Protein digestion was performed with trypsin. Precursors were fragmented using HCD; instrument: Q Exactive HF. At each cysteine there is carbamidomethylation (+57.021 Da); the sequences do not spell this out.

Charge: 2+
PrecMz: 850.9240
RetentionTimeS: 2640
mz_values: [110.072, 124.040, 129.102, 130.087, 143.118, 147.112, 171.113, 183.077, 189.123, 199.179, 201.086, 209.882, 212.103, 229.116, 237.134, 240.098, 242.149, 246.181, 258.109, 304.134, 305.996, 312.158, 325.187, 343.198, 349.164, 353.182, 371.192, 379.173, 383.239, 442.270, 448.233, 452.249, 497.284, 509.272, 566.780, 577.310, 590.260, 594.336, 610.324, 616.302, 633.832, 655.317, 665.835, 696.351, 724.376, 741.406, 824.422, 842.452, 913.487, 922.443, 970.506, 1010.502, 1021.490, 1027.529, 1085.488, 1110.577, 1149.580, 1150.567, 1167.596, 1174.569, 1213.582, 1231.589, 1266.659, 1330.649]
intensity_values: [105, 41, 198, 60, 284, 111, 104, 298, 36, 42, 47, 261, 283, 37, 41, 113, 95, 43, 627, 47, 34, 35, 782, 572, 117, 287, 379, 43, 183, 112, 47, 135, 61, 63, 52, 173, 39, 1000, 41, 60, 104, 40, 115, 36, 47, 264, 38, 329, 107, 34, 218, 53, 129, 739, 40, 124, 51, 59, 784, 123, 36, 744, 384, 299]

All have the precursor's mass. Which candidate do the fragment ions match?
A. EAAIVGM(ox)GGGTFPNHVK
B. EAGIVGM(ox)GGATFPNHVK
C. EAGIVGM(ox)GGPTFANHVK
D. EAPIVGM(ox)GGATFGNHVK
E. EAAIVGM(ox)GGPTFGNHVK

B fits best. Per candidate, the matched b and y ions number 8 for A, 18 for B, 15 for C, 5 for D and 5 for E.

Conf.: secure
Matched peaks: 594.336 [y5] | 1167.596 [y12-CH4SO] | 1231.589 [y12] | 1027.529 [y10] | 258.109 [b3] | 343.198 [a4] | 1266.659 [y13-CH4SO] | 371.192 [b4] | 842.452 [y7] | 1330.649 [y13] | 183.077 [b2-H2O] | 353.182 [b4-H2O] | 143.118 [int(GI-CO)] | 212.103 [int(PN)] | 741.406 [y6] | 970.506 [y9] | 129.102 [y1-H2O] | 383.239 [y3] | 577.310 [y5-NH3] | 452.249 [b5-H2O] | 1174.569 [y11] | 349.164 [int(PNH)] | 665.835 [y13^2] | 240.098 [b3-H2O] | 147.112 [y1] | 913.487 [y8] | 110.072 [immonium H] | 633.832 [y13-CH4SO^2] | 171.113 [int(GI)] | 242.149 [int(AGI)] | 509.272 [b6-H2O] | 497.284 [y4] | 130.087 [y1-NH3] | 616.302 [y12^2] | 1010.502 [y10-NH3] | 724.376 [y6-NH3] | 201.086 [b2] | 448.233 [int(PNHV)] | 304.134 [int(VGM(ox))] | 246.181 [y2] | 237.134 [int(HV)] | 610.324 [b7-CH4SO] | 1213.582 [y12-H2O]